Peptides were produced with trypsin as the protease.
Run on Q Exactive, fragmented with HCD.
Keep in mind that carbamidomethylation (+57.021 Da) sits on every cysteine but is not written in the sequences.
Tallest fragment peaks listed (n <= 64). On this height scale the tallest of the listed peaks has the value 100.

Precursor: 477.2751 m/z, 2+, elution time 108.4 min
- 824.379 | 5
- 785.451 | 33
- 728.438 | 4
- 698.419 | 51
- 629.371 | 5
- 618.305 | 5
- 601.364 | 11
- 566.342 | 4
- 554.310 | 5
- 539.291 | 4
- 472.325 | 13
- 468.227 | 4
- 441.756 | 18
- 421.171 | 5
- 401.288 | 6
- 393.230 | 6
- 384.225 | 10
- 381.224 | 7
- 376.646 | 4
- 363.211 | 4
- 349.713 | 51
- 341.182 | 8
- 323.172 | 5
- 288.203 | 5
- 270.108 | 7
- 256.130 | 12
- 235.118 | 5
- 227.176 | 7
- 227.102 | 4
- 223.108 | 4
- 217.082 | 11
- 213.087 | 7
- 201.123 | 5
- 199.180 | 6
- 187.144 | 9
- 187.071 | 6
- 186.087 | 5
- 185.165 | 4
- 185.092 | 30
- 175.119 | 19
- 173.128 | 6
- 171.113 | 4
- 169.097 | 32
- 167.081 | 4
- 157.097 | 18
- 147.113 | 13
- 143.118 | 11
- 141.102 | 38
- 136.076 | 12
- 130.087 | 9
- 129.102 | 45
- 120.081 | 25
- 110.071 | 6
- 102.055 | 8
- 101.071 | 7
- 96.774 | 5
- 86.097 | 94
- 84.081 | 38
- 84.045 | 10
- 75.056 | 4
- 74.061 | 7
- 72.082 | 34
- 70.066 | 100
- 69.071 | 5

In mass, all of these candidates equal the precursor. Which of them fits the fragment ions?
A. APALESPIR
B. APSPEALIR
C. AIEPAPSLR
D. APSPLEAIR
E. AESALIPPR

Candidate B.

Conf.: 0.99
Peak identities: imm(P) (70.066); imm(E-H2O) (84.045); imm(L/I) (86.097); imm(E) (102.055); a2 (141.102); int. PS-CO (157.097); int. PS-H2O (167.081); b2 (169.097); y1 (175.119); int. PS (185.092); int. LI-CO (199.180); int. PE (227.102); int. LI (227.176); b3 (256.130); y2 (288.203); y6²⁺ (349.713); y7-H2O²⁺ (384.225); y7²⁺ (393.230); y3 (401.288); y8²⁺ (441.756); y4 (472.325); y5 (601.364); y6 (698.419); y7 (785.451)